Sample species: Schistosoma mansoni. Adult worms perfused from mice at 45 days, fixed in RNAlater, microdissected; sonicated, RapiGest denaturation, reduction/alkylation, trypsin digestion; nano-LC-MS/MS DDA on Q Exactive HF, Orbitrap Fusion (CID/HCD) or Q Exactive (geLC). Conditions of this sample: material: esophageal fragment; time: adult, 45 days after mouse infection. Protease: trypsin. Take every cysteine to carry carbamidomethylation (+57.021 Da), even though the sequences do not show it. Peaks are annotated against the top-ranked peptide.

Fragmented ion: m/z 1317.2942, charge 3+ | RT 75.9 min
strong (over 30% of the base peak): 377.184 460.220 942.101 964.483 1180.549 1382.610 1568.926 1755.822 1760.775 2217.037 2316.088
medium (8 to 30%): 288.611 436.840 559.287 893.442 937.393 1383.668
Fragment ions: y9 = 893.442 | y10 = 964.483 | y12 = 1180.549 | y14 = 1382.610 | y21 = 2217.037 | y22 = 2316.088 | b3 = 377.184 | b4-H2O = 460.220 | b5-H2O = 559.287
Potential peptides:
#1 NVYTVFVPQQDDDIVSKEIDYVSDTDAVGTMVSSGR (0.60)